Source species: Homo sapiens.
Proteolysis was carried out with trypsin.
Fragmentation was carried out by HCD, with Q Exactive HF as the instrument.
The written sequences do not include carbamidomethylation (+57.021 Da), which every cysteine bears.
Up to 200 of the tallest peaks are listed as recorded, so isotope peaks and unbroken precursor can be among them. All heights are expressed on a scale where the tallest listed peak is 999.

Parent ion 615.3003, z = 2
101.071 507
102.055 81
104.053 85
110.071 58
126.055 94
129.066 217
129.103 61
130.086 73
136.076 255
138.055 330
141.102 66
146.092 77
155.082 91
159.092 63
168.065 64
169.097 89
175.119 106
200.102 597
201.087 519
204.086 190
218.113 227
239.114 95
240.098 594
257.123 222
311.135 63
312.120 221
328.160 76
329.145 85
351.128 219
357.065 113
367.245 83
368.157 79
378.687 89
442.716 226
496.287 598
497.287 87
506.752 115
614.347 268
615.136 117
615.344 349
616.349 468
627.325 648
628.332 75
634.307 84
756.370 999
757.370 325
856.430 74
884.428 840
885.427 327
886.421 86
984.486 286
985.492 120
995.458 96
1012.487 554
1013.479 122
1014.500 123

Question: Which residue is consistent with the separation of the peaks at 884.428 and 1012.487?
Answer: The interval measures 128.059 and matches glutamine (Q), residue mass 128.059.

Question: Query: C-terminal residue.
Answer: Alanine, i.e. A.

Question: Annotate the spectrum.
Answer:
* 218.113 = y2 +QA
* 367.245 = b3 +RPL
* 496.287 = b4 +E
* 627.325 = b5 +M
* 756.370 = b6 +E
* 378.687 = b6 2+
* 884.428 = b7 +Q
* 442.716 = b7 2+
* 1012.487 = b8 +Q
* 506.752 = b8 2+
* 200.102 = y2-H2O
* 201.087 = y2-NH3
* 328.160 = y3-H2O
* 329.145 = y3-NH3
* 995.458 = b8-NH3
* 856.430 = a7
* 984.486 = a8
* 257.123 = internal-QQ
* 101.071 = imm. Q
* 102.055 = imm. E
* 104.053 = imm. M
* 497.287 = b4 iso1
* 628.332 = b5 iso1
* 757.370 = b6 iso1
* 885.427 = b7 iso1
* 985.492 = a8 iso1

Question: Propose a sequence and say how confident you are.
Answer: RPLEMEQQQA [99%]

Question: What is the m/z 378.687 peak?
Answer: m/z 378.687 is assigned as b6 2+, that is, the first 6 residues (RPLEME), charge 2+.

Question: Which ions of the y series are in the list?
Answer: y2.